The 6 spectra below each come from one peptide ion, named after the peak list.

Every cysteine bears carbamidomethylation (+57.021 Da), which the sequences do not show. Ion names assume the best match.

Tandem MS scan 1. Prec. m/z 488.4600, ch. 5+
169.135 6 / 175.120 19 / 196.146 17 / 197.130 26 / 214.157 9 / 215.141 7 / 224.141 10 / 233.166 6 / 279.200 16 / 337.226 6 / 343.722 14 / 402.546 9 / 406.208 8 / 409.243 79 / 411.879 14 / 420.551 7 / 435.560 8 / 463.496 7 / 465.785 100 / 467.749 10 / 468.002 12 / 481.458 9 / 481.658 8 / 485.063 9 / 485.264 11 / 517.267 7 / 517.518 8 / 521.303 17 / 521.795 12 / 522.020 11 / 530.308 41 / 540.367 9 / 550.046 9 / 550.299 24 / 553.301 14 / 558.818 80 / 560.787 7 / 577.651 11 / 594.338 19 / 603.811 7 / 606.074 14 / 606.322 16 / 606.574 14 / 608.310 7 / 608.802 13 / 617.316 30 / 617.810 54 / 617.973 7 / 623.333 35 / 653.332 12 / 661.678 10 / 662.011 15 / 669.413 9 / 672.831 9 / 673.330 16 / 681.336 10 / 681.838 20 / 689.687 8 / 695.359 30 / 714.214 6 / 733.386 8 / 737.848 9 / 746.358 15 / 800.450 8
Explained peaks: 175.120 (y1 +R) | 279.200 (y4++ +LIR) | 343.722 (y5++ +E) | 409.243 (y6++ +M) | 465.785 (y7++ +L) | 530.308 (y8++ +E) | 558.818 (y9++ +G) | 594.338 (y10++ +A) | 577.651 (y14+++) | 623.333 (y15+++ +H) | 661.678 (y16+++ +D) | 695.359 (y17+++ +T) | 540.367 (y4-NH3) | 669.413 (y5-NH3) | 800.450 (y6-NH3) | 521.303 (y8-H2O++) | 521.795 (y8-NH3++) | 550.299 (y9-NH3++) | 224.141 (b2-H2O) | 337.226 (b3-H2O) | 553.301 (b5-H2O) | 517.267 (b8-NH3++) | 560.787 (b9-NH3++) | 617.316 (b10-H2O++) | 617.810 (b10-NH3++) | 653.332 (b11-NH3++) | 681.838 (b12-NH3++) | 746.358 (b13-NH3++) | 214.157 (a2) | 485.063 (precursor-NH3^5) | 197.130 (internal-IT-H2O) | 215.141 (internal-IT) | 485.264 (precursor-NH3^5 13C) | 662.011 (y16+++ 13C)
Sequence: QIITDHRWSNAGELMELIRR (0.90)
Elemental formula: C105H172N34O31S
Calculated monoisotopic mass: 2437.2648 Da
Precursor error: -0.5 ppm
Source protein: Translation initiation factor eIF2B subunit beta (EIF2B2, P49770)
Neutral mass: 2437.264 Da

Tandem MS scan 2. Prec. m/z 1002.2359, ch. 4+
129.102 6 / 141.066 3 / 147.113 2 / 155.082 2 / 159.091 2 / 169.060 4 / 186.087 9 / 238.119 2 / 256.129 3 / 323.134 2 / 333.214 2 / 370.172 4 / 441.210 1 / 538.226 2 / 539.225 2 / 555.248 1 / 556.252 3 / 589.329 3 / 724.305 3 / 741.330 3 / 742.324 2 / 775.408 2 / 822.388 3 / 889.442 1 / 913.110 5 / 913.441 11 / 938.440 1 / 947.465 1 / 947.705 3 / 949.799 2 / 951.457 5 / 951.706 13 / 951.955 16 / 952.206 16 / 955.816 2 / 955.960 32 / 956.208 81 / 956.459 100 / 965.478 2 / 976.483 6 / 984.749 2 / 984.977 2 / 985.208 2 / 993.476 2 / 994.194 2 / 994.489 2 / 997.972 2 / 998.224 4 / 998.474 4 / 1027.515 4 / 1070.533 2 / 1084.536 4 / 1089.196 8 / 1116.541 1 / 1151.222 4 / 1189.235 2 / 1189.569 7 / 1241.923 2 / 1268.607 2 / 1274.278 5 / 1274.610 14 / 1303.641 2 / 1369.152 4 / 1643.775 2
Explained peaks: 147.113 (y1 +K) | 333.214 (y3 +SV) | 589.329 (y7) | 775.408 (y8 +W) | 889.442 (y9 +N) | 976.483 (y10 +S) | 1303.641 (y13 +NNV) | 1643.775 (y16 +PQD) | 822.388 (y16++) | 965.478 (y19++ +ASK) | 1369.152 (y26++) | 913.110 (y26+++) | 955.816 (y27+++ +K) | 1089.196 (y31+++) | 1151.222 (y32+++ +W) | 1189.235 (y33+++ +N) | 1241.923 (y35+++ +GT) | 1274.278 (y36+++ +P) | 955.960 (y36++++) | 186.087 (b2 +AN) | 441.210 (b5 +PGT) | 555.248 (b6 +N) | 741.330 (b7 +W) | 129.102 (y1-H2O) | 956.459 (y19-H2O++) | 169.060 (b2-NH3) | 323.134 (b4-NH3) | 538.226 (b6-NH3) | 724.305 (b7-NH3) | 997.972 (precursor-NH3++++) | 155.082 (internal-PG) | 238.119 (internal-PGT-H2O) | 256.129 (internal-PGT) | 370.172 (internal-NPGT) | 556.252 (internal-PGTNW) | 159.091 (imm W) | 913.441 (y26+++ 13C) | 956.208 (y36++++ 13C) | 998.224 (precursor-NH3++++ 13C) | 998.474 (precursor-NH3++++ 13C2) | 1189.569 (y33+++ 13C) | 1274.610 (y36+++ 13C)
Sequence: ANPGTNWGETLKPGPQQNWASKPQDNNVSNWGGAASVK (0.90)
Elemental formula: C174H261N53O57
Calculated monoisotopic mass: 4004.9154 Da
Precursor error: -0.2 ppm
Source protein: Trinucleotide repeat-containing gene 6C protein (TNRC6C, Q9HCJ0)
Neutral mass: 4004.914 Da

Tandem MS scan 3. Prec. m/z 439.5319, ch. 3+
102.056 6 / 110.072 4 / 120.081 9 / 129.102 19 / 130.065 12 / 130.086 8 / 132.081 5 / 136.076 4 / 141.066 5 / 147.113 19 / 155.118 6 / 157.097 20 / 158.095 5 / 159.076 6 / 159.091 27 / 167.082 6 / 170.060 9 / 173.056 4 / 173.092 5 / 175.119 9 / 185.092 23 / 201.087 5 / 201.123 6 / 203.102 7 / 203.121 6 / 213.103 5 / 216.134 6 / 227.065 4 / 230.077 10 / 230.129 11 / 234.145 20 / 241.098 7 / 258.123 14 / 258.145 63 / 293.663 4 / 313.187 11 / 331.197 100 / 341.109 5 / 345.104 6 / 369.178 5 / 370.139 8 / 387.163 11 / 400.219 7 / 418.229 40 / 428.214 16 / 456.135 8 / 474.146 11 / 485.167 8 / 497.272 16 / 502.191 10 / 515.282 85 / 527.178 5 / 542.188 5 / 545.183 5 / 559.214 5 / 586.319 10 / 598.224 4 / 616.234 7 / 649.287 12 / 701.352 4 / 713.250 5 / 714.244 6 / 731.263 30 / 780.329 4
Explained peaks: 147.113 (y1 +K) | 234.145 (y2 +S) | 331.197 (y3 +P) | 418.229 (y4 +S) | 515.282 (y5 +P) | 258.145 (y5++) | 586.319 (y6 +A) | 293.663 (y6++) | 701.352 (y7 +D) | 258.123 (b2 +WA) | 387.163 (b3 +E) | 502.191 (b4 +D) | 559.214 (b5 +G) | 616.234 (b6 +G) | 731.263 (b7 +D) | 129.102 (y1-H2O) | 130.086 (y1-NH3) | 216.134 (y2-H2O) | 313.187 (y3-H2O) | 157.097 (y3-H2O++) | 400.219 (y4-H2O) | 497.272 (y5-H2O) | 598.224 (b6-H2O) | 713.250 (b7-H2O) | 230.129 (a2) | 167.082 (internal-PS-H2O) | 173.056 (internal-DG) | 173.092 (internal-AE-CO) | 185.092 (internal-PS) | 201.087 (internal-AE) | 230.077 (internal-DGG) | 345.104 (internal-DGGD) | 369.178 (internal-PSPS) | 102.056 (imm E) | 159.091 (imm W)
Sequence: WAEDGGDAPSPSK (0.99)
Elemental formula: C56H81N15O22
Calculated monoisotopic mass: 1315.5681 Da
Precursor error: +4.4 ppm
Source protein: Prolyl hydroxylase EGLN2 (EGLN2, Q96KS0)
Neutral mass: 1315.574 Da

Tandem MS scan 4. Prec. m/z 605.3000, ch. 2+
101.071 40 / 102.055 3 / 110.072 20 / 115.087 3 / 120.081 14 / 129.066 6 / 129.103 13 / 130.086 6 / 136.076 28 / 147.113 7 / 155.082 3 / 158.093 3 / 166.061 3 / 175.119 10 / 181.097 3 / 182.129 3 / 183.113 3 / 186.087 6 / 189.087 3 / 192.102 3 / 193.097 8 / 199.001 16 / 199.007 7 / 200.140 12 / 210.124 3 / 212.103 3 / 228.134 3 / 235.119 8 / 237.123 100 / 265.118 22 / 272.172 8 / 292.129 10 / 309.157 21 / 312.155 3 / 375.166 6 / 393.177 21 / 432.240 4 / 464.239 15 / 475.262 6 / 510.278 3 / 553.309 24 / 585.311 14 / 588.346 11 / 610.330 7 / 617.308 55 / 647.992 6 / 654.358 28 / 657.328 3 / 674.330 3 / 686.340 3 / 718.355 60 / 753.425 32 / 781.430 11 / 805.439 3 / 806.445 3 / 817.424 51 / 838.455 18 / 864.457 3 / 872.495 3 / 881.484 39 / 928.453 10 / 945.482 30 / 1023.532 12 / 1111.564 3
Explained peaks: 175.119 (y1 +R) | 272.172 (y2 +P) | 617.308 (y5 +PM[+15.9949]T) | 309.157 (y5++) | 718.355 (y6 +T) | 817.424 (y7 +V) | 945.482 (y8 +Q) | 265.118 (b2 +TY) | 393.177 (b3 +Q) | 158.093 (y1-NH3) | 553.309 (y5-CH4SO) | 654.358 (y6-CH4SO) | 753.425 (y7-CH4SO) | 881.484 (y8-CH4SO) | 928.453 (y8-NH3) | 464.239 (y8-H2O++) | 375.166 (b3-H2O) | 237.123 (a2) | 200.140 (internal-QV-CO) | 228.134 (internal-QV) | 292.129 (internal-YQ) | 101.071 (imm Q) | 136.076 (imm Y)
Sequence: TYQVTPM[+15.9949]TPR (0.99)
Elemental formula: C52H84N14O17S
Calculated monoisotopic mass: 1208.5860 Da
Precursor error: -0.4 ppm
Source protein: Disks large-associated protein 5 (DLGAP5, Q15398)
Neutral mass: 1208.585 Da

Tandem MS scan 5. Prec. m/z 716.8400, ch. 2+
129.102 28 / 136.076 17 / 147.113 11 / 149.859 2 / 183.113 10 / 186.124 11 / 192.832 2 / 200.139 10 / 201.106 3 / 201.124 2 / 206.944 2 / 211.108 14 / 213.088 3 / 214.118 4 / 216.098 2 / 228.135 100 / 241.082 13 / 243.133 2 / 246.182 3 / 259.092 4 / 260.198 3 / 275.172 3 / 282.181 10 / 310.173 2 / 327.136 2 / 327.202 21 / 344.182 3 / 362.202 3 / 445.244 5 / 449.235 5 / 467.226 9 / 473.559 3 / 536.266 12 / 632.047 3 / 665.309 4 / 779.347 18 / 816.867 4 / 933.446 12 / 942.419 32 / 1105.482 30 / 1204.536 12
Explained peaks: 147.113 (y1 +K) | 275.172 (y2 +Q) | 362.202 (y3 +S) | 449.235 (y4 +S) | 536.266 (y5 +S) | 665.309 (y6 +E) | 779.347 (y7 +N) | 942.419 (y8 +Y) | 1105.482 (y9 +Y) | 1204.536 (y10 +V) | 228.135 (b2 +IN) | 327.202 (b3 +V) | 129.102 (y1-H2O) | 211.108 (b2-NH3) | 310.173 (b3-NH3) | 200.139 (a2) | 186.124 (internal-NV-CO) | 214.118 (internal-NV) | 216.098 (internal-SQ) | 327.136 (internal-YY) | 136.076 (imm Y)
Sequence: INVYYNESSSQK at M+1 (0.90)
Elemental formula: C62H94N16O23
Calculated monoisotopic mass: 1430.6678 Da
Source protein: Tubulin beta-6 chain (TUBB6, Q9BUF5)
Neutral mass: 1431.665 Da (M+1 peak)

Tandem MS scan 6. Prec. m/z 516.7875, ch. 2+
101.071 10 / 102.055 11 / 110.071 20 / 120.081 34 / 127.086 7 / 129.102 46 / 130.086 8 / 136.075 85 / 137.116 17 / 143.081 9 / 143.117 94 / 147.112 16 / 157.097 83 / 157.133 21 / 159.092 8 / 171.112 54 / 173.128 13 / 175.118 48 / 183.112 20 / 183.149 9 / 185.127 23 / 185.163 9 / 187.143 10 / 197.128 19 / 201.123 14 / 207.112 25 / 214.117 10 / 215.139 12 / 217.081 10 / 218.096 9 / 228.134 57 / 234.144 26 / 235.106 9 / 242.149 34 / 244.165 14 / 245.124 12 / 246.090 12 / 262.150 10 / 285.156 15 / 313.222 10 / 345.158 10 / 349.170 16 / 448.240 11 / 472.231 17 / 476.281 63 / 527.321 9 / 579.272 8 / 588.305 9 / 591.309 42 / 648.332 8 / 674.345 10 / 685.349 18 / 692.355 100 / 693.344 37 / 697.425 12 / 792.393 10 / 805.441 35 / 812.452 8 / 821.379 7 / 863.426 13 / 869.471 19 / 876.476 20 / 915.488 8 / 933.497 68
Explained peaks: 175.118 (y1 +R) | 262.150 (y2 +S) | 476.281 (y4 +TL) | 591.309 (y5 +N[+0.9840]) | 692.355 (y6 +T) | 805.441 (y7 +L) | 876.476 (y8 +A) | 933.497 (y9 +G) | 157.097 (b2 +VG) | 228.134 (b3 +A) | 245.124 (y2-NH3) | 674.345 (y6-H2O) | 915.488 (y9-H2O) | 129.102 (a2) | 242.149 (internal-GAL)
Sequence: VGALTN[+0.9840]TLSR (0.99)
Elemental formula: C43H77N13O16
Calculated monoisotopic mass: 1031.5611 Da
Precursor error: -0.7 ppm
Source protein: Perilipin-1 (PLIN1, O60240)
Neutral mass: 1031.560 Da

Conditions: The biological source of the sample is Homo sapiens. Peptides were generated by digestion with trypsin. Fragmented by HCD.